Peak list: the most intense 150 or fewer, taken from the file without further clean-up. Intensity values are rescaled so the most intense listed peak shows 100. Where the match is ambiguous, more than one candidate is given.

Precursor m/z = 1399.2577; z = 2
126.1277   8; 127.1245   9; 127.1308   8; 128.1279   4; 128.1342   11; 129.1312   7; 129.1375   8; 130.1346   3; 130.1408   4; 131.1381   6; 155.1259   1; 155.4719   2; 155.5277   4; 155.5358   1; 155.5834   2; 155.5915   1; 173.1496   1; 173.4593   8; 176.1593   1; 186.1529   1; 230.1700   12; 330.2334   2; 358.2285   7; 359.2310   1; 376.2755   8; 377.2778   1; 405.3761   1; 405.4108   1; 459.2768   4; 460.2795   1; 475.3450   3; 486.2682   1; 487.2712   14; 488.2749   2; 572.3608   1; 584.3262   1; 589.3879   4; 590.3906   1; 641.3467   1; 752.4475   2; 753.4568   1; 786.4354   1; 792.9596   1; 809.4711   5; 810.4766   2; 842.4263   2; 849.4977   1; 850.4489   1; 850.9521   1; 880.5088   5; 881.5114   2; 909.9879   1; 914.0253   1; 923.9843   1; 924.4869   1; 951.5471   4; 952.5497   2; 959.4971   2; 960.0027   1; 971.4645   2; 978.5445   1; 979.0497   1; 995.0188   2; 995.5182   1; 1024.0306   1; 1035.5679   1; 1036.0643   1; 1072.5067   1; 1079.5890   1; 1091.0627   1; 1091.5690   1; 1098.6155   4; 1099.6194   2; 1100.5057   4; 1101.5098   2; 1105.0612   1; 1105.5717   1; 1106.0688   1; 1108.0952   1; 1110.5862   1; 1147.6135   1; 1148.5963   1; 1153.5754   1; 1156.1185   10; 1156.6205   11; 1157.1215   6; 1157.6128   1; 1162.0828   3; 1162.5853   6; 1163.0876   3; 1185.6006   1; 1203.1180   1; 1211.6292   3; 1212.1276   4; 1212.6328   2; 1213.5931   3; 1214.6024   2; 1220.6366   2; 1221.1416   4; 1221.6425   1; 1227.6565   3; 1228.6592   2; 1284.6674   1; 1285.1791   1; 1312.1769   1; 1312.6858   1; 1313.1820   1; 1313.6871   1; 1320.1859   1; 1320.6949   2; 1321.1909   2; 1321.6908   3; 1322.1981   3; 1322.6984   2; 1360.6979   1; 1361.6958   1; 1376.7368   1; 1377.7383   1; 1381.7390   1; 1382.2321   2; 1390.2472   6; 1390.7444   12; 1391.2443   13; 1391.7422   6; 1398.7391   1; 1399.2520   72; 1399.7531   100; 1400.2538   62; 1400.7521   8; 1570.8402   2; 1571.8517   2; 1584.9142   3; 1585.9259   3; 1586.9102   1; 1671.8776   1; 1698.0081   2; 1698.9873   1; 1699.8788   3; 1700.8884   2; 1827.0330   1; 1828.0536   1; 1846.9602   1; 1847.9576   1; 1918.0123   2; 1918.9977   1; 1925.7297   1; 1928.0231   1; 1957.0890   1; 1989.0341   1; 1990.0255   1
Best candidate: [+229.1629]-QEPGSNEEIK[+229.1629]EFAAGYNVK[+229.1629]
Certainty: very strong
Other candidates: none
PTMs: a TMT 6/10/11-plex tag on the N-terminus, a TMT 6/10/11-plex tag on K10 and a TMT 6/10/11-plex tag on K19 | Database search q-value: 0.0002 | Order not fixed by the main ion series: none
Peak labels:
| m/z | ion |
|---|---|
| 126.1277 | reporter |
| 127.1245 | reporter |
| 127.1308 | reporter |
| 128.1279 | reporter |
| 128.1342 | reporter |
| 129.1312 | reporter |
| 129.1375 | reporter |
| 130.1346 | reporter |
| 130.1408 | reporter |
| 131.1381 | reporter |
| 230.1700 | whole tag |
| 330.2334 | a1+ |
| 358.2285 | b1+ |
| 359.2310 | b1+ iso1 |
| 376.2755 | y1+ |
| 377.2778 | y1+ iso1 |
| 459.2768 | a2+ |
| 460.2795 | a2+ iso1 |
| 475.3450 | y2+ |
| 487.2712 | b2+ |
| 488.2749 | b2+ iso1 |
| 572.3608 | y3-NH3+ |
| 584.3262 | b3+ |
| 589.3879 | y3+ |
| 590.3906 | y3+ iso1 |
| 641.3467 | b4+ |
| 752.4475 | y4+ |
| 753.4568 | y4+ iso1 |
| 792.9596 | y10++ |
| 809.4711 | y5+ |
| 810.4766 | y5+ iso1 |
| 842.4263 | b6+ |
| 849.4977 | y11++ |
| 850.4489 | b11++ |
| 850.9521 | b11++ iso1 |
| 880.5088 | y6+ |
| 881.5114 | y6+ iso1 |
| 914.0253 | y12++ |
| 923.9843 | b12++ |
| 924.4869 | b12++ iso1 |
| 951.5471 | y7+ |
| 952.5497 | y7+ iso1 |
| 959.4971 | b13++ |
| 960.0027 | b13++ iso1 |
| 971.4645 | b7+ |
| 978.5445 | y13++ |
| 979.0497 | y13++ iso1 |
| 995.0188 | b14++ |
| 995.5182 | b14++ iso1 |
| 1035.5679 | y14++ |
| 1036.0643 | y14++ iso1 |
| 1072.5067 | a8+ |
| 1098.6155 | y8+ |
| 1099.6194 | y8+ iso1 |
| 1100.5057 | b8+ |
| 1101.5098 | b8+ iso1 |
| 1105.0612 | b16++ |
| 1105.5717 | b16++ iso1 |
| 1106.0688 | b16++ iso2 |
| 1147.6135 | y17-NH3++ |
| 1153.5754 | b17-NH3++ |
| 1156.1185 | y17++ |
| 1156.6205 | y17++ iso1 |
| 1157.1215 | y17++ iso2 |
| 1162.0828 | b17++ |
| 1162.5853 | b17++ iso1 |
| 1163.0876 | b17++ iso2 |
| 1185.6006 | a9+ |
| 1211.6292 | b18++ |
| 1212.1276 | b18++ iso1 |
| 1212.6328 | b18++ iso2 |
| 1213.5931 | b9+ |
| 1214.6024 | b9+ iso1 |
| 1220.6366 | y18++ |
| 1221.1416 | y18++ iso1 |
| 1221.6425 | y18++ iso2 |
| 1227.6565 | y9+ |
| 1228.6592 | y9+ iso1 |
| 1390.2472 | prec-H2O++ |
| 1390.7444 | prec-NH3++ |
| 1391.2443 | prec-NH3++ iso1 |
| 1391.7422 | prec-NH3++ iso2 |
| 1399.2520 | prec++ |
| 1399.7531 | prec++ iso1 |
| 1400.2538 | prec++ iso2 |
| 1400.7521 | prec++ iso3 |
| 1570.8402 | b10+ |
| 1571.8517 | b10+ iso1 |
| 1584.9142 | y10+ |
| 1585.9259 | y10+ iso1 |
| 1698.0081 | y11+ |
| 1699.8788 | b11+ |
| 1700.8884 | b11+ iso1 |
| 1827.0330 | y12+ |
| 1846.9602 | b12+ |
| 1847.9576 | b12+ iso1 |
| 1918.0123 | b13+ |
| 1989.0341 | b14+ |
| 1990.0255 | b14+ iso1 |

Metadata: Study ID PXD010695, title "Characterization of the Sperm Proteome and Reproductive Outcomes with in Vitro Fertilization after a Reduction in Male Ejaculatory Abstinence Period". Taxonomy: Homo sapiens. Sample details: material: sperm from semen; clinical group: normal. The sample was digested using trypsin. The fragmentation method was HCD, and the measurements were made on Orbitrap Fusion.